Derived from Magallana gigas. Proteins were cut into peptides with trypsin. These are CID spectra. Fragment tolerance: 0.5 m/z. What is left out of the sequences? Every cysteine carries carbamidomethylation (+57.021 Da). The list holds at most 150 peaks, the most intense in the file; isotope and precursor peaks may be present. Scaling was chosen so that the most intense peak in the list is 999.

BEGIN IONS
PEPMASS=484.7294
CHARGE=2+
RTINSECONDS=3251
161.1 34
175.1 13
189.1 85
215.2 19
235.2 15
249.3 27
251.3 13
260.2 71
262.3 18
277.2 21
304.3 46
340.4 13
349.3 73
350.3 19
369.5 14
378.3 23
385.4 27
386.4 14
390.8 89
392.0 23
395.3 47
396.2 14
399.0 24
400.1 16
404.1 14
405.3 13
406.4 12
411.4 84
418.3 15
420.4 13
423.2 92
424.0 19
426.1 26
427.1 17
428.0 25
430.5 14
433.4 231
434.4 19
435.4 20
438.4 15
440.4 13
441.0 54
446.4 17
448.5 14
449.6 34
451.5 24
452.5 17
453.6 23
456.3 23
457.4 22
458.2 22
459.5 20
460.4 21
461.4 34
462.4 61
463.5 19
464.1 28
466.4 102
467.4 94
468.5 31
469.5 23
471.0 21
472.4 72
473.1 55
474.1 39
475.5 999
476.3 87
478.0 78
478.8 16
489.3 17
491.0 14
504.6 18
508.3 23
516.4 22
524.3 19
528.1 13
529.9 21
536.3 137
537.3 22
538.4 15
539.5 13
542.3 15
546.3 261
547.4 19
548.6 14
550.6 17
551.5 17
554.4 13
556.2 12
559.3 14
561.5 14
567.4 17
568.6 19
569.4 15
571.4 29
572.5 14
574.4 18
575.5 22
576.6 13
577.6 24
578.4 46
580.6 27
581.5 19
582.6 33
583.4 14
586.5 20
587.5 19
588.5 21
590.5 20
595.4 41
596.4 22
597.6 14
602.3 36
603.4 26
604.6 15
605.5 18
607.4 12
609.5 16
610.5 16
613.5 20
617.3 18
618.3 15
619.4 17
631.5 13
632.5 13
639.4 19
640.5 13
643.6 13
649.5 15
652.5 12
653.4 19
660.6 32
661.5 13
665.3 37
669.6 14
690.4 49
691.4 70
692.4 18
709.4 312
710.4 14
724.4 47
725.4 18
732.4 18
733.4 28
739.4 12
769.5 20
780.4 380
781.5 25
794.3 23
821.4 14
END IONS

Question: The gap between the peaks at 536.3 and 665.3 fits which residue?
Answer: The gap comes to 129.0. The residue that fits is glutamate (E), residue mass 129.0.

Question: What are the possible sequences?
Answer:
1) GMAYLEER, high

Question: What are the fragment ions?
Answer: {"161.1": "a2", "189.1": "b2", "260.2": "b3", "304.3": "y2", "390.8": "y6(2+)", "423.2": "b4", "424.0": "b4 M+1", "433.4": "y3", "434.4": "y3 M+1", "475.5": "p-H2O(2+)", "536.3": "b5", "537.3": "b5 M+1", "546.3": "y4", "547.4": "y4 M+1", "665.3": "b6", "691.4": "y5-H2O", "692.4": "y5-H2O M+1", "709.4": "y5", "710.4": "y5 M+1", "780.4": "y6", "781.5": "y6 M+1", "794.3": "b7"}

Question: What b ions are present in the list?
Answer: b2, b3, b4, b5, b6 and b7.

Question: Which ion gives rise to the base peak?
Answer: m/z 475.5, ion p-H2O(2+), the whole peptide after loss of water.

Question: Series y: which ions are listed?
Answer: y2, y3, y4, y5 and y6.

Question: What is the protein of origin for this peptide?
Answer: receptor protein-tyrosine kinase (EGFR, A0A059PB47), residues 1039 to 1046; number of other genes with the same peptide: 4.